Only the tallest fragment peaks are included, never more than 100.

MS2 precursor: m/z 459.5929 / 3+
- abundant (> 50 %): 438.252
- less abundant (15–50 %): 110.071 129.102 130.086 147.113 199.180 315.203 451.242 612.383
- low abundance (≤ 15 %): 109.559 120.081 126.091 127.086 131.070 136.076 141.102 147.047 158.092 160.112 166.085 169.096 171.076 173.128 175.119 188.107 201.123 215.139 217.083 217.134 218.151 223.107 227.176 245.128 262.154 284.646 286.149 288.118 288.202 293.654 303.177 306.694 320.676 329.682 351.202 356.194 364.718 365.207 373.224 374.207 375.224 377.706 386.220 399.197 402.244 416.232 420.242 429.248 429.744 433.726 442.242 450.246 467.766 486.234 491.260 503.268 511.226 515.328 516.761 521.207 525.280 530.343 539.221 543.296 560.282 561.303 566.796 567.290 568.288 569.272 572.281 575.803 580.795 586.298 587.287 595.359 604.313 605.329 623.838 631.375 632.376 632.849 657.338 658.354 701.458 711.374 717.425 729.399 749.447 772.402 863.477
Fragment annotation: 175.119 (y(1)), 303.177 (y(2)), 402.244 (y(3)), 515.328 (y(4)), 612.383 (y(5)), 306.694 (y(5)^2), 749.447 (y(6)), 375.224 (y(6)^2), 863.477 (y(7)), 467.766 (y(8)^2), 525.280 (y(9)^2), 575.803 (y(10)^2), 227.176 (b(2)), 158.092 (y(1)-17), 286.149 (y(2)-17), 595.359 (y(5)-17), 516.761 (y(9)-17^2), 566.796 (y(10)-18^2), 567.290 (y(10)-17^2), 623.838 (y(11)-17^2), 199.180 (a(2)), 288.118 (int. TDA), 110.071 (H immonium)
Proposed sequence: ILTDANHPLVQR - 99%
Calculated mass: 1375.7572 Da
Intensity explained: 25%
Bond coverage: 10 of 11
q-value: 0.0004
From protein: Succinate--CoA ligase [ADP-forming] subunit beta 1 (sucC1, Q9KY56)
Residues: 363-374
Protein's organism: Streptomyces coelicolor

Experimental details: The sample was prepared from Streptomyces coelicolor. Recorded for this sample: strain: M145; material: mycelium cells; medium: TSB with 50 mM glucose; time: log phase, 2 days. For digestion, trypsin was used. Acquired on Q Exactive HF-X with HCD.